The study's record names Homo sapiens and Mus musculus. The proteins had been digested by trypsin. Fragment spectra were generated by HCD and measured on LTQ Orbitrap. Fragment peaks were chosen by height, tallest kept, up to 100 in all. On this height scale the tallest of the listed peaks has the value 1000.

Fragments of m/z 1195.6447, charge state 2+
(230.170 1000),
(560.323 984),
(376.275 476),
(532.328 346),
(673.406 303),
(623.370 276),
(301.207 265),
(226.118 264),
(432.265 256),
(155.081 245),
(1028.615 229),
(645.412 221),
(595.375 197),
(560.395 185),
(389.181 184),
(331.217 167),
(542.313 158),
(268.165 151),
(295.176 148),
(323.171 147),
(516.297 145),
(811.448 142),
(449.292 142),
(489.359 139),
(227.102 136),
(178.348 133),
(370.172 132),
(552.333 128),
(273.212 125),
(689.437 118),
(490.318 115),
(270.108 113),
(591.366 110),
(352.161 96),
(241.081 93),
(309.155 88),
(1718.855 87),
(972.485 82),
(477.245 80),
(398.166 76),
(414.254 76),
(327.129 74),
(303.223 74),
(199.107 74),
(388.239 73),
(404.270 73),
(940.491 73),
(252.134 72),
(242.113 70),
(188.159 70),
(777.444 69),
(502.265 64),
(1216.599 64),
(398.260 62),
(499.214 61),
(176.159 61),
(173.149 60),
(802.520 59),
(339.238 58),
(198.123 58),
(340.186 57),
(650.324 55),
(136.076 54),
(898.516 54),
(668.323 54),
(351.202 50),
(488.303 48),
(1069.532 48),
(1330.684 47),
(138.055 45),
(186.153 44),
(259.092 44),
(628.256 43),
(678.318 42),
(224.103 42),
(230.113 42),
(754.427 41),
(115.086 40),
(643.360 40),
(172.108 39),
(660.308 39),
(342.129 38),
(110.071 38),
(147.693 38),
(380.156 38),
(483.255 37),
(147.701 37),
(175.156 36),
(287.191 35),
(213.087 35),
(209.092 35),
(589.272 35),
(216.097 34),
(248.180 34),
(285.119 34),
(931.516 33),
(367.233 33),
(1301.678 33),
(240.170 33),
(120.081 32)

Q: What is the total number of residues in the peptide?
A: 16 residues.

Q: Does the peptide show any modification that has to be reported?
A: Yes. Present: a TMT 6/10/11-plex tag on the N-terminus and a TMT 6/10/11-plex tag on K16.

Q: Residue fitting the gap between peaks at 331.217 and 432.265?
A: Measured gap 101.048 versus residue mass 101.048: a match to threonine (T).

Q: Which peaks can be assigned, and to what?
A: 376.275 y1+ | 490.318 y2+ | 591.366 y3+ | 754.427 y4+ | 811.448 y5+ | 940.491 y6+ | 1069.532 y7+ | 1216.599 y8+ | 331.217 b1+ | 432.265 b2+ | 560.323 b3+ | 673.406 b4+ | 898.516 b6+ | 414.254 b2-H2O+ | 542.313 b3-H2O+ | 303.223 a1+ | 404.270 a2+ | 532.328 a3+ | 645.412 a4+ | 389.181 int PQY | 502.265 int IPQY | 120.081 imm F | 136.076 imm Y | 230.170 intact tag

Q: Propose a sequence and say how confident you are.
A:
#1 [TMT6plex]-TTQIPQYLFEEGYTNK[TMT6plex] - 0.90

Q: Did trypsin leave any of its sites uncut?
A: It has none.

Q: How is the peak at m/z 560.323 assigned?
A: The signal at m/z 560.323 corresponds to b3+, namely the first 3 residues (TTQ), charge 1+.

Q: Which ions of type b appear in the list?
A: b1, b2, b3, b4 and b6.

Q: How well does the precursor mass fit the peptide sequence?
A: Theoretical m/z 1195.6358; mass error +7.4 ppm.